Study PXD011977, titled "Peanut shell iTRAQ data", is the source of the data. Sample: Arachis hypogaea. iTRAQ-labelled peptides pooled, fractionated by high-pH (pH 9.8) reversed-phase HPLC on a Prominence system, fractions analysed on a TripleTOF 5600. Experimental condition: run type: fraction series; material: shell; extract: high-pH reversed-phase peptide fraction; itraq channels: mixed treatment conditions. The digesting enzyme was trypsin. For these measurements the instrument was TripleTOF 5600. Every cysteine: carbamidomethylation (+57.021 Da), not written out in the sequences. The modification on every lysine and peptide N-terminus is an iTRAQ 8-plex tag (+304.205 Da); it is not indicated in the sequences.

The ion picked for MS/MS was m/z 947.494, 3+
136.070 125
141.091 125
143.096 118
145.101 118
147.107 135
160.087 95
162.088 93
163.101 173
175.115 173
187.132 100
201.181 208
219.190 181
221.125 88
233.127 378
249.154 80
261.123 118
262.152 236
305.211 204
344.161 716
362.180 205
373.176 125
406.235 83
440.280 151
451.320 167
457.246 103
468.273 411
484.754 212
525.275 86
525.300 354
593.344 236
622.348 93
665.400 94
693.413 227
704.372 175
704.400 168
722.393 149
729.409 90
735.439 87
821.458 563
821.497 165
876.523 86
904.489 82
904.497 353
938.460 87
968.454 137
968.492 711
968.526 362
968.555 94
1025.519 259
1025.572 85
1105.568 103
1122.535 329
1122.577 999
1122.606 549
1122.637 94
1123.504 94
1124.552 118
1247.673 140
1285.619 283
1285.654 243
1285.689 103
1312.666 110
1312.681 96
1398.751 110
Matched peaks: 440.280 [a1] | 468.273 [b1] | 525.300 [b2] | 593.344 [y5] | 622.348 [b3] | 704.372 [y6-H2O] | 722.393 [y6] | 821.458 [b5] | 904.489 [b6-CH4SO] | 938.460 [y8] | 968.492 [b6] | 1122.535 [y10] | 1285.619 [y11]
Proposed peptides:
1. YGPAQM(+15.99)PYTLLYPSSEEGLTFR [90%]
Modifications: oxidation on M6; Observed mass: 2839.460 Da